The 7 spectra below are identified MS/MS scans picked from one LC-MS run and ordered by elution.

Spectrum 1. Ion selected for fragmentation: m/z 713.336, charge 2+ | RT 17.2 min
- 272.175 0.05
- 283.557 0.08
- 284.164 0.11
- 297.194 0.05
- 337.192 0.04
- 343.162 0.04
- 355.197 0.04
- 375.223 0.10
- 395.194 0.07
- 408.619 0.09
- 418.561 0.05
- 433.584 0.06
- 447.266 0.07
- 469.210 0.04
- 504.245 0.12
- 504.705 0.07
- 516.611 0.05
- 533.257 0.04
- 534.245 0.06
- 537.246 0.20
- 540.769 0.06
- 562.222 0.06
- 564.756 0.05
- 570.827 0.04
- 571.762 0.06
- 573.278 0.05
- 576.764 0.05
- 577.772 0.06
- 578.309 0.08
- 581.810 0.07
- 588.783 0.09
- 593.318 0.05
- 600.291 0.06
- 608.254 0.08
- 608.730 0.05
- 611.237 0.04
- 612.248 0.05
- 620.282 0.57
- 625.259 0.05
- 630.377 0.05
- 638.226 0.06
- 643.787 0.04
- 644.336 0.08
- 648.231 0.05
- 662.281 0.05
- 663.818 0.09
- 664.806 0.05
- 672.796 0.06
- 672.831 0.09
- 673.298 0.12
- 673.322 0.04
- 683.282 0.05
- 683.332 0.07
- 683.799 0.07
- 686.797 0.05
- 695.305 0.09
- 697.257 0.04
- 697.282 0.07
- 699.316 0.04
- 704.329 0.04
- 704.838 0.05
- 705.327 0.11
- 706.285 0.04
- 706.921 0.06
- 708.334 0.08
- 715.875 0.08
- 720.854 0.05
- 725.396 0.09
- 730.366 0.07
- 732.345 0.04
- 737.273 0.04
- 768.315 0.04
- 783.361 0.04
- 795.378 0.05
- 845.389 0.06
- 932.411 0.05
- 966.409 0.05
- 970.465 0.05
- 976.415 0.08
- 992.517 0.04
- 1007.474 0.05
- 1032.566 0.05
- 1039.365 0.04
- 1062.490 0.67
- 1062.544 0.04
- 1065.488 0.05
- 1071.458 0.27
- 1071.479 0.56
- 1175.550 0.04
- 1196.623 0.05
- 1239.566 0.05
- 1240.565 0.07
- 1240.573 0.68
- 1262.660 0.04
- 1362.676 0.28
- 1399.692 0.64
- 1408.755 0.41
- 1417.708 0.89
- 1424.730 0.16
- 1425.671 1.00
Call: VSPAPEHM[+15.9949]ADIDK (prob. 98%)
Calculated mass: 1424.6606 Da
Explained intensity: 25%
From protein: UDP-2,3-diacylglucosamine pyrophosphatase LpxI (lpxI, Q9A716)
Peak labels: 375.223 (y3), 708.334 (y6), 845.389 (y7), 1071.479 (y9), 571.762 (y10^2), 1239.566 (y11), 620.282 (y11^2), 284.164 (b3), 355.197 (b4), 1007.474 (y9-CH4SO), 337.192 (b4-H2O), 704.329 (precursor-H2O^2), 704.838 (precursor-NH3^2), 1425.671 (precursor), 1240.565 (y11 13C)

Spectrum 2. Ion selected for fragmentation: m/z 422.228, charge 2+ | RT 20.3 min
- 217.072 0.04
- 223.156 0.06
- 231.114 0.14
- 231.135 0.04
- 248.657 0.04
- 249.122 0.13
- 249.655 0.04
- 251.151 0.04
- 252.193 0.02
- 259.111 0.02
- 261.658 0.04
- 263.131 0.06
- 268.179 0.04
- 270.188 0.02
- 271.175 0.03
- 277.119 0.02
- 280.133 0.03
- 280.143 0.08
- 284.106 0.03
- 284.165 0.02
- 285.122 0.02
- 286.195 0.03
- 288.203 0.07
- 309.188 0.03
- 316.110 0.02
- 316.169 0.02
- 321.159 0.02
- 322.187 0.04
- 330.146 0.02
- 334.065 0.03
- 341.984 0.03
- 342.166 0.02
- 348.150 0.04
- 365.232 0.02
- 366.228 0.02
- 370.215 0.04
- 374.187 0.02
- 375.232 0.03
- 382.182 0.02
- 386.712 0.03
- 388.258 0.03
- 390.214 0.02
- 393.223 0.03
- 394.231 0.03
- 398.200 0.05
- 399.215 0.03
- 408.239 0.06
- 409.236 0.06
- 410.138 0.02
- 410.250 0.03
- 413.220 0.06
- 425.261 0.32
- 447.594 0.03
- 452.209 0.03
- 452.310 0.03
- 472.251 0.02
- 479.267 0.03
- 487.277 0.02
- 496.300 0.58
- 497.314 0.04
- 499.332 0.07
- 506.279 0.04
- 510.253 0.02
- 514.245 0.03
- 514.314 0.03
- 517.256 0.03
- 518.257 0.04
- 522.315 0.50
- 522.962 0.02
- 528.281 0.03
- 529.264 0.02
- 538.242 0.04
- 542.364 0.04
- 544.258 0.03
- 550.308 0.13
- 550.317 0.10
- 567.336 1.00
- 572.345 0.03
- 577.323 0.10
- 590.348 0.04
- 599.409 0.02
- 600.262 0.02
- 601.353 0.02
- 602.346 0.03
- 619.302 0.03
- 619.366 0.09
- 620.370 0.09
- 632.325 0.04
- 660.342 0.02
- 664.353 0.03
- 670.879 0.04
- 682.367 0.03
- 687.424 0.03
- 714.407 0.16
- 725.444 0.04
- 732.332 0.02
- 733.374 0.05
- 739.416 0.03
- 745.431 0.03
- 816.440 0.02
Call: EFAAHLR (prob. 99%)
Calculated mass: 842.4399 Da
Explained intensity: 48%
From protein: tRNA dimethylallyltransferase (miaA, B8GXU1)
Peak labels: 288.203 (y2), 425.261 (y3), 496.300 (y4), 248.657 (y4^2), 567.336 (y5), 714.407 (y6), 277.119 (b2), 348.150 (b3), 271.175 (y2-NH3), 408.239 (y3-NH3), 479.267 (y4-NH3), 550.308 (y5-NH3), 259.111 (b2-H2O), 330.146 (b3-H2O), 538.242 (b5-H2O), 249.122 (a2), 413.220 (precursor-H2O^2), 223.156 (internal HL-CO), 251.151 (internal HL), 280.143 (internal AAH), 322.187 (internal AHL), 393.223 (internal AAHL)

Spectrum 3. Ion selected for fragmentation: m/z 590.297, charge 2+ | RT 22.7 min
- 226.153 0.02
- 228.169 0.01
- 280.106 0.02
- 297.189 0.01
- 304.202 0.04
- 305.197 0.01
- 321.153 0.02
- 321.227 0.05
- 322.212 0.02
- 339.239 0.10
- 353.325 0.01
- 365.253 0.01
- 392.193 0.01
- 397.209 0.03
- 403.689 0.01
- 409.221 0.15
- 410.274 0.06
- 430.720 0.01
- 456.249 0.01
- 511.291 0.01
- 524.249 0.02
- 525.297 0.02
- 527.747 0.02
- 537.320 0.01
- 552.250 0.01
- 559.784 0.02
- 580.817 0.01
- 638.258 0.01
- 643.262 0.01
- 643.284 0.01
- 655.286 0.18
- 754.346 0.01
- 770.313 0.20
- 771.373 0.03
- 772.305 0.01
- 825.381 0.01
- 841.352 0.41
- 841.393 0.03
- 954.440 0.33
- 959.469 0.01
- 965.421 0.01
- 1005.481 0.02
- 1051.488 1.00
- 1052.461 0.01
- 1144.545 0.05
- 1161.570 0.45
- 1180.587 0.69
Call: KPIADMDAYR (prob. 99%)
Calculated mass: 1178.5754 Da
Explained intensity: 64%
From protein: NADP-dependent malic enzyme (CCNA_03663, A0A0H3CFK2)
Peak labels: 409.221 (y3), 524.249 (y4), 655.286 (y5), 770.313 (y6), 841.352 (y7), 954.440 (y8), 1051.488 (y9), 226.153 (b2), 339.239 (b3), 410.274 (b4), 525.297 (b5), 771.373 (b7), 1005.481 (b9), 321.153 (y2-NH3), 392.193 (y3-NH3), 638.258 (y5-NH3), 321.227 (b3-H2O), 322.212 (b3-NH3), 754.346 (b7-NH3), 825.381 (b8-NH3), 397.209 (internal PIAD)

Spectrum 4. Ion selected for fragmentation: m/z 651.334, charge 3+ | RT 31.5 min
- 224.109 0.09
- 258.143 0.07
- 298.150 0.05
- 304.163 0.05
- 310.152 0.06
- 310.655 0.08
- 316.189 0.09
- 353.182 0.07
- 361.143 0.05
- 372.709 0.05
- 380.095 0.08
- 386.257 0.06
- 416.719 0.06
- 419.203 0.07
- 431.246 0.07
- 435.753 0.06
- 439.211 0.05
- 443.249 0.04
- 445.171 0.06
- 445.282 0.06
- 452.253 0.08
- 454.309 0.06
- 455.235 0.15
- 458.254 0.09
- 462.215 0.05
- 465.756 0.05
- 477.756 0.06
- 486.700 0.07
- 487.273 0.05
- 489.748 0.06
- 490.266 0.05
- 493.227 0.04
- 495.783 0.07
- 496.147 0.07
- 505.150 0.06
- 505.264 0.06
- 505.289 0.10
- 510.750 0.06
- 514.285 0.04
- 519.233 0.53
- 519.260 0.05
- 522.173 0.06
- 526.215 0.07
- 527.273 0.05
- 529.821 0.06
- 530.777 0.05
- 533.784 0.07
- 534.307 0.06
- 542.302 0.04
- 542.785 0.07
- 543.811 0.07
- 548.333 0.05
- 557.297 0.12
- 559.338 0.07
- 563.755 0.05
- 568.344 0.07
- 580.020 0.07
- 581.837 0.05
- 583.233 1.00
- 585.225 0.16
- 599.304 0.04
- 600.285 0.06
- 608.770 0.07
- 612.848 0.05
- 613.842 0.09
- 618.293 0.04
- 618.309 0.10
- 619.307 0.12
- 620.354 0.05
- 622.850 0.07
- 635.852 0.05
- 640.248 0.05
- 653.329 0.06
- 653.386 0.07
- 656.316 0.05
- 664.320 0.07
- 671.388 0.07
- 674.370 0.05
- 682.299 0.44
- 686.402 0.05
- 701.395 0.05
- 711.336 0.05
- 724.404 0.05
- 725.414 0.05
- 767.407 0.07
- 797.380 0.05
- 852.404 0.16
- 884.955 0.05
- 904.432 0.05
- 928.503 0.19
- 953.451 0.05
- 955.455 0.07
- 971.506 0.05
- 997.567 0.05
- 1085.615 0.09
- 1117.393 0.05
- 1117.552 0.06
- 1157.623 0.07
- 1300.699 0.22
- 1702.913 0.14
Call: ANPPHVGVVGATGLVGGM[+15.9949]M[+15.9949]R (prob. 90%)
Calculated mass: 1950.9768 Da
Explained intensity: 33%
From protein: Aspartate-semialdehyde dehydrogenase (asd, A0A0H3CDS9)
Peak labels: 526.215 (y4), 583.233 (y5), 682.299 (y6), 852.404 (y8), 953.451 (y9), 928.503 (b10), 1157.623 (b13), 635.852 (b14^2), 462.215 (y4-CH4SO), 519.233 (y5-CH4SO), 1702.913 (y18-CH4SO), 599.304 (b6-NH3), 656.316 (b7-NH3)

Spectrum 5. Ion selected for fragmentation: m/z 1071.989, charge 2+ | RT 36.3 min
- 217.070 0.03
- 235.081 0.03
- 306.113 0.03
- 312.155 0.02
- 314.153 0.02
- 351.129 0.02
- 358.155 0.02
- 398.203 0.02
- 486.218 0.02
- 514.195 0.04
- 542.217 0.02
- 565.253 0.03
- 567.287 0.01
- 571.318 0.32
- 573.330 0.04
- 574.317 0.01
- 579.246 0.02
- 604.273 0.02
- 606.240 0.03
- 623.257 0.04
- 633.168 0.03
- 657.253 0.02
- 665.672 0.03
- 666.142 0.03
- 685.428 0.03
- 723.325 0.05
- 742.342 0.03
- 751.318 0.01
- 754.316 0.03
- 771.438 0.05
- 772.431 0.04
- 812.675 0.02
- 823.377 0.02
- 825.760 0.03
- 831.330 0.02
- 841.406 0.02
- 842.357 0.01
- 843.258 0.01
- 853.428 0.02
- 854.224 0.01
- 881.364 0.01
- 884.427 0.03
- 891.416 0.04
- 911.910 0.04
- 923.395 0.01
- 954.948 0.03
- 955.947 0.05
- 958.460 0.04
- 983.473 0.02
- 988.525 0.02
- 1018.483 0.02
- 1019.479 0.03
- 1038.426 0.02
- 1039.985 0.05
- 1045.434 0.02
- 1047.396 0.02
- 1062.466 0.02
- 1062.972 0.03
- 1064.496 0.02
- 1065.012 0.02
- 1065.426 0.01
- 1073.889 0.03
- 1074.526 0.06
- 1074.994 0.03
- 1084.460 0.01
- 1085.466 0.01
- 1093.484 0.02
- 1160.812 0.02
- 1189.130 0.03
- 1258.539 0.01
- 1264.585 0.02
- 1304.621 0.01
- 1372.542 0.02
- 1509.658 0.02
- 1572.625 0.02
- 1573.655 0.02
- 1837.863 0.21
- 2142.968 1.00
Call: M[+15.9949]SAPGYQEFETDSIPVEAR (prob. 90%)
Calculated mass: 2141.9576 Da
Explained intensity: 53%
From protein: Pirin-like protein CC_0481 (CC_0481, P58112)
Peak labels: 571.318 (y5), 771.438 (y7), 1837.863 (y16), 954.948 (y17^2), 306.113 (b3), 623.257 (b6), 751.318 (b7), 1372.542 (b12), 1572.625 (b14), 1039.985 (precursor-CH4SO^2), 1062.972 (precursor-H2O^2), 2142.968 (precursor)

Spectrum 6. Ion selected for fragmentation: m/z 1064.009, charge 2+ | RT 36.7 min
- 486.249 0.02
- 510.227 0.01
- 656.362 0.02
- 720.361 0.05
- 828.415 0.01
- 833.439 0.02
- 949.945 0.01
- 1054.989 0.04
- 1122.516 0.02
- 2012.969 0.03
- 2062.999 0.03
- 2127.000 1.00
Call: DIKEQDVYMGDIPLM[+15.9949]TDK (prob. 90%)
Calculated mass: 2125.9912 Da
Explained intensity: 95%
From protein: DNA-directed RNA polymerase subunit beta (rpoB, B8GZW7)
Peak labels: 510.227 (y4), 720.361 (y6), 833.439 (y7), 949.945 (y16^2), 486.249 (b4), 828.415 (b7), 1122.516 (b9), 656.362 (y6-CH4SO), 1054.989 (precursor-H2O^2), 2127.000 (precursor)

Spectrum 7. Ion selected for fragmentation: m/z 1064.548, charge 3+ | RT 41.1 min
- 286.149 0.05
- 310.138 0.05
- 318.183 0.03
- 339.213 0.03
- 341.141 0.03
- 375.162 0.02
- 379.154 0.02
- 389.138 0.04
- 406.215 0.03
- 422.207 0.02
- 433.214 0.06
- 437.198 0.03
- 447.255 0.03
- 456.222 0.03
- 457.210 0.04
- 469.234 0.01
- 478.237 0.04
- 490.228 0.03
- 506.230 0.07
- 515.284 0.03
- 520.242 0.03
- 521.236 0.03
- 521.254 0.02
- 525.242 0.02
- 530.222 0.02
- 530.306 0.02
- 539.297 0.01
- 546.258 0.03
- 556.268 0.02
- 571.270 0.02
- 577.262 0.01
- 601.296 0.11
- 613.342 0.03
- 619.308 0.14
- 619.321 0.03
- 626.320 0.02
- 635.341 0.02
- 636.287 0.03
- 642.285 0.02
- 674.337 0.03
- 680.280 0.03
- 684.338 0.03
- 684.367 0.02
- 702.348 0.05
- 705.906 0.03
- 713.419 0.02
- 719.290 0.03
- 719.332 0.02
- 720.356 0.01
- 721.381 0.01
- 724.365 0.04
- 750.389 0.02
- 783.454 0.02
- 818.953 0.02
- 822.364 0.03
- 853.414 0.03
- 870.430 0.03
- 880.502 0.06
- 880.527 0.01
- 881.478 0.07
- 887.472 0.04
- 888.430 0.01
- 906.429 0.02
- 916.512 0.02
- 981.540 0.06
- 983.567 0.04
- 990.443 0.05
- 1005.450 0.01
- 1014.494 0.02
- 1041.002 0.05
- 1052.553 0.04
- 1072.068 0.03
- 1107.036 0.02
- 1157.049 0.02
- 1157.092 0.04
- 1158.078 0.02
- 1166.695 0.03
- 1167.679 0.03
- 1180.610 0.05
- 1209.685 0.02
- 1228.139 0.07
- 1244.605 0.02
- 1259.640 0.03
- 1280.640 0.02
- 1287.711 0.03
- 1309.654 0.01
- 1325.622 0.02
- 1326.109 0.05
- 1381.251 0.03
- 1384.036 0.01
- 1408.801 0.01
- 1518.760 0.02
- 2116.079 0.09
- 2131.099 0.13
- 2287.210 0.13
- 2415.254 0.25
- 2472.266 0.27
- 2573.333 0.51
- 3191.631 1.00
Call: IGDFSVTGGATYTDAVIDKDALTPAVVGNAPR (prob. 90%)
Calculated mass: 3190.6146 Da
Explained intensity: 55%
From protein: TonB-dependent receptor SucA (CCNA_01194, A0A0H3C7C3)
Peak labels: 613.342 (y6), 783.454 (y8), 880.502 (y9), 981.540 (y10), 1408.801 (y14), 818.953 (y16^2), 2287.210 (y22), 2415.254 (y24), 2472.266 (y25), 2573.333 (y26), 433.214 (b4), 520.242 (b5), 619.308 (b6), 720.356 (b7), 539.297 (y11-NH3^2), 1228.139 (y25-NH3^2), 601.296 (b6-H2O), 702.348 (b7-H2O), 1041.002 (b21-NH3^2), 3191.631 (precursor)

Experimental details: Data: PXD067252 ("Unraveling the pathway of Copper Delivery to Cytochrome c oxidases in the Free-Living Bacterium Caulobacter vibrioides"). The sample originates from Caulobacter vibrioides NA1000. Sample details: strain: NA1000; material: whole cells. Proteins were proteolysed with trypsin. MS used: timsTOF Pro.